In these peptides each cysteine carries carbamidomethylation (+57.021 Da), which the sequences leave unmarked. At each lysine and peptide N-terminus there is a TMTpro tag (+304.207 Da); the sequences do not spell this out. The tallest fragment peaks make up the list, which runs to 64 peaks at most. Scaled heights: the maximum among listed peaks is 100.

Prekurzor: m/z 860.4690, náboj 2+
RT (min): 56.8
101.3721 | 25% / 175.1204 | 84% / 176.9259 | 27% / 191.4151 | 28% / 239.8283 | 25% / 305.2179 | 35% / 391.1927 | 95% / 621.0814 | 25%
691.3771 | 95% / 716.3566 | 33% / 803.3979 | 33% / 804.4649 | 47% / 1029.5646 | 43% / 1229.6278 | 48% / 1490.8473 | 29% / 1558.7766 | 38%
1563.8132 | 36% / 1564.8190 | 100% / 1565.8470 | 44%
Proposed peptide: WAELLSPLDESR
ID confidence: confident
Mods: only the fixed ones; Precursor error: +4.1 ppm; Protein match: Proline rich 36 (Prr36, E9PV26); Protein's organism: Mus musculus; Measured neutral mass: 1718.923 Da
Explained peaks:
- 175.1204: y1
- 305.2179: tag ion
- 391.1927: y3
- 691.3771: b3
- 716.3566: y6
- 803.3979: y7
- 804.4649: b4
- 1029.5646: y9
- 1229.6278: y11

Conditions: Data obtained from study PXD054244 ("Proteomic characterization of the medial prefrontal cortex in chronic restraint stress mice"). Biological source: Mus musculus. Sample conditions: material: medial prefrontal cortex. The peptides result from digestion with trypsin. For these measurements the instrument was Orbitrap Fusion Lumos.